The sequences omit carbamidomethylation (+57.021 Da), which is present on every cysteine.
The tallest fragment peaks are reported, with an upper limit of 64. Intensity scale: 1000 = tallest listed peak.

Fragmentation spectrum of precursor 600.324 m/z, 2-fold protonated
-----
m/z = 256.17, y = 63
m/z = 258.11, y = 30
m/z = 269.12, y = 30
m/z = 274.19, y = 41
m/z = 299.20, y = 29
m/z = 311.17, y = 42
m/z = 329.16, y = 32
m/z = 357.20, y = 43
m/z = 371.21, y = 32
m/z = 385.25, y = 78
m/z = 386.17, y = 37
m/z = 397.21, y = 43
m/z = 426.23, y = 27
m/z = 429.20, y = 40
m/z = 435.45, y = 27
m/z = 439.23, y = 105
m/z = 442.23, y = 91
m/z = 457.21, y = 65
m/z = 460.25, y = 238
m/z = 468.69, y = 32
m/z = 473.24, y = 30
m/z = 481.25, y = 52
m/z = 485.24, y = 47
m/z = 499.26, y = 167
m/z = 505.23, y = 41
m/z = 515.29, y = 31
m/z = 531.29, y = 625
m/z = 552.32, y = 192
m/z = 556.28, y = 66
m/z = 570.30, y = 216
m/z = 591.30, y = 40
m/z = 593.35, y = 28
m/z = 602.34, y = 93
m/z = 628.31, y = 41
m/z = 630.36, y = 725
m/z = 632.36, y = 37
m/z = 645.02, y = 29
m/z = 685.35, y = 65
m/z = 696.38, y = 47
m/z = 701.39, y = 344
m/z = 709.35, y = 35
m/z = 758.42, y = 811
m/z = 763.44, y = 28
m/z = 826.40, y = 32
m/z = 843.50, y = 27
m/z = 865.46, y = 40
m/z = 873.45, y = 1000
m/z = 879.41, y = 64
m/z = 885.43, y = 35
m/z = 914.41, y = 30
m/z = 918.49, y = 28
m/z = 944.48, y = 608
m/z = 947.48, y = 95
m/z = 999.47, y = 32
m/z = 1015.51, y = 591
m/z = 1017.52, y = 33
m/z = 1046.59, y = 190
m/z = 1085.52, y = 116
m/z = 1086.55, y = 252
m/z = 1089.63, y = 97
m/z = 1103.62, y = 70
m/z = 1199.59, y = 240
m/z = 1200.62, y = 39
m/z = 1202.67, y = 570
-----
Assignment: LAAADGAVAGEVR, probability 99%
Mods: none
Formula: C50H86N16O18
Monoisotopic mass: 1198.6306 Da
Cleavages seen: 10 of 12
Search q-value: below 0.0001
From protein: Angiopoietin-related protein 6 (ANGPTL6, Q8NI99)
Protein positions: 82-94
Organism: Homo sapiens
Observed mass: 1198.633 Da
Order taken from the database: G10-E11, V12-R13
Matched peaks:
* 873.45 = y9
* 758.42 = y8
* 630.36 = y6
* 531.29 = y5
* 944.48 = y10
* 1015.51 = y11
* 701.39 = y7
* 1086.55 = y12
* 460.25 = y4
* 499.26 = b6
* 442.23 = b5
* 256.17 = b3
* 274.19 = y2

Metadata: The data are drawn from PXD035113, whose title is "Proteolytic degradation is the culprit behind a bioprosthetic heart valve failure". Material from Homo sapiens was analysed. Protease used: trypsin. Data were collected on maXis.